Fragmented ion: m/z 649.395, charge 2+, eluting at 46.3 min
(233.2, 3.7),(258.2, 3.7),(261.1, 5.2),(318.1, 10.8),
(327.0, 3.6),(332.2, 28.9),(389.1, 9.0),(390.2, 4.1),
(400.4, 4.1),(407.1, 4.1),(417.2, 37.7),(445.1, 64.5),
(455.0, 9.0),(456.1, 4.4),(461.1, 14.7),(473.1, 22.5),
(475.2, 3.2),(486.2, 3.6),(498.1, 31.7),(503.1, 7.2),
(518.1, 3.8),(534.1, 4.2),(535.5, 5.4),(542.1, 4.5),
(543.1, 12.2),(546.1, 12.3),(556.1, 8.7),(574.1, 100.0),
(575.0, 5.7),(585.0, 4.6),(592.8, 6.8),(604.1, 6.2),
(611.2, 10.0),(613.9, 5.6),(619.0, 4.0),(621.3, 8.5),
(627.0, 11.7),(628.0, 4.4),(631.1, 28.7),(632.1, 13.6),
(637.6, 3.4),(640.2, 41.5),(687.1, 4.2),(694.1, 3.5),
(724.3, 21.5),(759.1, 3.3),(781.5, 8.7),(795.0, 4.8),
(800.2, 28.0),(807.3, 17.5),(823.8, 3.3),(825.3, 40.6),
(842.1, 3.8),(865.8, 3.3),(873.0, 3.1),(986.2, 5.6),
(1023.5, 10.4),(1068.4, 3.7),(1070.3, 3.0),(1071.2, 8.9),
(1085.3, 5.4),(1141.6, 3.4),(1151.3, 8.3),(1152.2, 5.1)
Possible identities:
1) RLIDIITPTQK, probability 0.99
Elemental formula: C58H104N16O17
Monoisotopic mass: 1296.7765 Da
Explained intensity: 45%
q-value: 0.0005
Measured neutral mass: 1296.775 Da
Marked peaks:
m/z 455.0: y4-H2O
m/z 473.1: y4
m/z 498.1: b4
m/z 556.1: y5-H2O
m/z 574.1: y5
m/z 575.0: y5 13C
m/z 611.2: b5
m/z 640.2: precursor-H2O++
m/z 724.3: b6
m/z 800.2: y7
m/z 807.3: b7-H2O
m/z 825.3: b7
m/z 1023.5: b9
m/z 1141.6: y10

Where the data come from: Proteins were digested with trypsin. The instrument was Orbitrap Fusion Lumos, and the fragmentation method was CID. Fragment tolerance: 0.5 m/z.